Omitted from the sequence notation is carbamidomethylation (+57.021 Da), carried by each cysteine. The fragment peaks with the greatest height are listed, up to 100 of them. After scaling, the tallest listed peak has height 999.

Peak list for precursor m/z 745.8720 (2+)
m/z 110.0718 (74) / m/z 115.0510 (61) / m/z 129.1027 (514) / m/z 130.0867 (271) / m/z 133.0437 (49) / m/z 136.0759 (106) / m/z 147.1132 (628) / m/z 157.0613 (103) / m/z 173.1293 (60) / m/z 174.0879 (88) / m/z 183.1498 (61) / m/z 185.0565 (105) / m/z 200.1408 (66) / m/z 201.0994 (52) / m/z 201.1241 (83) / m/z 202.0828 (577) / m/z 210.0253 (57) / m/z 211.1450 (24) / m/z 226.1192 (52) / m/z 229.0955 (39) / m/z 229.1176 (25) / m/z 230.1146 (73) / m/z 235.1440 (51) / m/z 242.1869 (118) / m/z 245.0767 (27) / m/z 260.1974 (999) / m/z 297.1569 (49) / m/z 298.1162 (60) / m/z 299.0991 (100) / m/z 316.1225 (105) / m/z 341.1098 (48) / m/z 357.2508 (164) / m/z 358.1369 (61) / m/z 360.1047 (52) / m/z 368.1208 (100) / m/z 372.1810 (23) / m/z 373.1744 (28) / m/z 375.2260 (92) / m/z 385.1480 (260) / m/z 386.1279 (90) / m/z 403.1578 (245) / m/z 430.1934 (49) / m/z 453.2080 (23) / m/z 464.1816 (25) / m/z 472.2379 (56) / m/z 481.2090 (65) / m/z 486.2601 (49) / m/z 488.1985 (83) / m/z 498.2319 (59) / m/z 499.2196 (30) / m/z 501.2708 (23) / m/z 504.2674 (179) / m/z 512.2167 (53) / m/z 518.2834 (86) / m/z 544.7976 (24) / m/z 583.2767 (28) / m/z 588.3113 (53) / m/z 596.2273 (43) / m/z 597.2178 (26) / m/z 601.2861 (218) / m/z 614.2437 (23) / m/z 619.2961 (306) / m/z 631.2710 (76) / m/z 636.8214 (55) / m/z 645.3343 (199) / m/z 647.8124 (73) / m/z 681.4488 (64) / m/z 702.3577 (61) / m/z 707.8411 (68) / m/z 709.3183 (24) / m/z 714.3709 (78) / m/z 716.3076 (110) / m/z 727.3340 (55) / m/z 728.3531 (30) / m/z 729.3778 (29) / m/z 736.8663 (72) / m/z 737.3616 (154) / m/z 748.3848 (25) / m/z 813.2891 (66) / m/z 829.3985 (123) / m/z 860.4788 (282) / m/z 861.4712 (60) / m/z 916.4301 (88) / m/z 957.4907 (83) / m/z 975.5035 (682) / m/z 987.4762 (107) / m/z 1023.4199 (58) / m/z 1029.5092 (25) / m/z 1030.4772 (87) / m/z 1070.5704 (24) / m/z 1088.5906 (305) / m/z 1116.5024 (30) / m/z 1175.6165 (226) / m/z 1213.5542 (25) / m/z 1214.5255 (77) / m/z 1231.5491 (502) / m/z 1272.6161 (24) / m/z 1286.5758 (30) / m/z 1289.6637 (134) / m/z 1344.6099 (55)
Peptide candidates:
1. SNNSIDLKDEDIK, probability 0.99
PTMs: none
Mass error: +2.3 ppm
Intensity explained: 76%
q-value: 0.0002
Organism: Plasmodium falciparum
Precursor neutral mass: 1489.729 Da
Order taken from the database: L7-K8
Explained peaks:
y1-H2O 129.1027
y1-NH3 130.0867
y1 147.1132
int(SI-CO) 173.1293
a2 174.0879
b2-NH3 185.0565
int(NN-CO) 201.0994
int(SI) 201.1241
b2 202.0828
int(NN) 229.0955
int(ID) 229.1176
y2-H2O 242.1869
int(DE) 245.0767
y2 260.1974
b3-H2O 298.1162
b3-NH3 299.0991
b3 316.1225
int(DED) 360.1047
int(KDE) 373.1744
y3 375.2260
b4-H2O 385.1480
b4-NH3 386.1279
b4 403.1578
int(NSID) 430.1934
int(DLKD) 472.2379
y4-H2O 486.2601
int(KDED) 488.1985
b5-H2O 498.2319
b5-NH3 499.2196
y4 504.2674
y9^2+ 544.7976
y10^2+ 588.3113
y5-H2O 601.2861
b6-NH3 614.2437
y5 619.2961
b6 631.2710
y11-NH3^2+ 636.8214
y11^2+ 645.3343
y12^2+ 702.3577
b7-NH3 727.3340
y6-H2O 729.3778
precursor-H2O^2+ 736.8663
precursor-NH3^2+ 737.3616
y7 860.4788
y8-H2O 957.4907
y8 975.5035
b9 987.4762
y9-H2O 1070.5704
y9 1088.5906
y10 1175.6165
b11-NH3 1214.5255
b11 1231.5491
y11 1289.6637

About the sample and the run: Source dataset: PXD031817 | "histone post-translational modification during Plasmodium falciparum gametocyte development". The sample was prepared from Plasmodium falciparum 3D7. Sample conditions: strain: 3D7; material: gametocytes; extract: acid-extracted histones, in-gel digest. Digested with trypsin. Mass spectrometer: Q Exactive Plus.